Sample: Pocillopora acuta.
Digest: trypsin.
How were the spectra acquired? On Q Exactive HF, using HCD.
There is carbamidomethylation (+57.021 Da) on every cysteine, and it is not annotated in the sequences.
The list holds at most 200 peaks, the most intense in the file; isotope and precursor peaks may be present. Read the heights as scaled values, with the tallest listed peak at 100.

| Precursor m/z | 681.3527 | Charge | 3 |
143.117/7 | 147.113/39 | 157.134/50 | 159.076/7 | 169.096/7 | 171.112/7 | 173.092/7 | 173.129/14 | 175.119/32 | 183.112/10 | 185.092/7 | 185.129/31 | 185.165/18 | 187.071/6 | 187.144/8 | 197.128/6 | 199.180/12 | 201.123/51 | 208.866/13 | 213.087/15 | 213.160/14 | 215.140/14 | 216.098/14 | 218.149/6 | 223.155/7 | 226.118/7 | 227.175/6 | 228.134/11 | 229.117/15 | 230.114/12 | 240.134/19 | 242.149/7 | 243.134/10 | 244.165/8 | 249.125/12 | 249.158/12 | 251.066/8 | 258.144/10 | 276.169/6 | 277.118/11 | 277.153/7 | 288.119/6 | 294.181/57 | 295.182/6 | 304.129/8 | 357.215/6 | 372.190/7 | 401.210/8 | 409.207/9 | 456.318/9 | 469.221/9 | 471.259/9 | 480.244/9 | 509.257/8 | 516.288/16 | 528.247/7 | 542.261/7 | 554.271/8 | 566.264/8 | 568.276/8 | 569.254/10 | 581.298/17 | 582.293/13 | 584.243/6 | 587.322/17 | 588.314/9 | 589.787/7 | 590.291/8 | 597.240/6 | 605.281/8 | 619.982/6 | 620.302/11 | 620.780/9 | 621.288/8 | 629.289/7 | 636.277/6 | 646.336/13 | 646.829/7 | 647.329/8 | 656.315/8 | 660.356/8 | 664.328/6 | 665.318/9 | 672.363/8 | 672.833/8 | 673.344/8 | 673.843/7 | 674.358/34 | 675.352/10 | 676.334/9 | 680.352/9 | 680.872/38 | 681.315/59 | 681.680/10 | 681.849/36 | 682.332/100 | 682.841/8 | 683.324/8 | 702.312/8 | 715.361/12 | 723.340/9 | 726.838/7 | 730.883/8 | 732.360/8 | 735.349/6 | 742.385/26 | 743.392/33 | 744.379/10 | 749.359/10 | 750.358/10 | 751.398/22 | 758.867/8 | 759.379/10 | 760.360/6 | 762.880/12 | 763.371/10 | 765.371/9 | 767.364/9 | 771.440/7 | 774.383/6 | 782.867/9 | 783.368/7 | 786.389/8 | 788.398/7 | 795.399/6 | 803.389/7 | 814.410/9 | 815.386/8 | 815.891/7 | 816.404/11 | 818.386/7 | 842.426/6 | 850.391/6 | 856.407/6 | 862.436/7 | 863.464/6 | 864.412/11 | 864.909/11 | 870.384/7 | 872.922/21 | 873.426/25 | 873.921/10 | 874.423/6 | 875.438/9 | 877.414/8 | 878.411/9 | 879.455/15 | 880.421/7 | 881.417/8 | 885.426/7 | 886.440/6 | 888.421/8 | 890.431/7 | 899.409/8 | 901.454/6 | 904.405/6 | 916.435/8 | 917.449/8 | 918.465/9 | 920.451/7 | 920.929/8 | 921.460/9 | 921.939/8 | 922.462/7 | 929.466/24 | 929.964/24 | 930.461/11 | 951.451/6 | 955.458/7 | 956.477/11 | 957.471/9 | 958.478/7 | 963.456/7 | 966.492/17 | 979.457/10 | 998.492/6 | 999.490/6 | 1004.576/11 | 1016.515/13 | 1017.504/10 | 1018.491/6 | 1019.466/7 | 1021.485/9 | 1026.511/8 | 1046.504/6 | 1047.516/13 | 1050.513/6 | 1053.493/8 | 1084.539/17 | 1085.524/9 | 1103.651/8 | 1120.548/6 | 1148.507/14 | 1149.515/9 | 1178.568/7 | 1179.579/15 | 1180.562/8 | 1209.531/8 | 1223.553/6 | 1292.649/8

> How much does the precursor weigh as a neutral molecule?
(m/z − 1.00728) × 3 = 2041.036 Da.

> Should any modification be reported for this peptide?
Nope.

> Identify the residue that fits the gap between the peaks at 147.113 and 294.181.
Gap of 147.068 observed, consistent with residue mass 147.068 for phenylalanine (F).

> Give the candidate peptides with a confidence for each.
ALLNNSHLYHQAVTADFK
Estimated probability: 99%

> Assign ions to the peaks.
y1+ at 147.113 | y2+ at 294.181 | y3+ at 409.207 | y4+ at 480.244 | y5+ at 581.298 | y7+ at 751.398 | y8+ at 879.455 | y9+ at 1016.515 | y10+ at 1179.579 | y10++ at 590.291 | y11+ at 1292.649 | y11++ at 646.829 | y12++ at 715.361 | y15++ at 872.922 | y16++ at 929.466 | y16+++ at 619.982 | b2+ at 185.129 | b8+ at 863.464 | b10++ at 582.293 | b11++ at 646.336 | y2-H2O+ at 276.169 | y2-NH3+ at 277.153 | y8-NH3+ at 862.436 | y9-H2O+ at 998.492 | y9-NH3+ at 999.490 | y13-NH3++ at 750.358 | y15-NH3++ at 864.412 | y16-H2O++ at 920.451 | b12-NH3++ at 673.344 | a2+ at 157.134 | parent-H2O+++ at 675.352 | TAD internal at 288.119 | y2+ iso1 at 295.182 | y11++ iso1 at 647.329 | b12-NH3++ iso1 at 673.843 | y15-NH3++ iso1 at 864.909 | y15++ iso1 at 873.426 | y15++ iso2 at 873.921 | y15++ iso3 at 874.423 | y16++ iso1 at 929.964 | y16++ iso2 at 930.461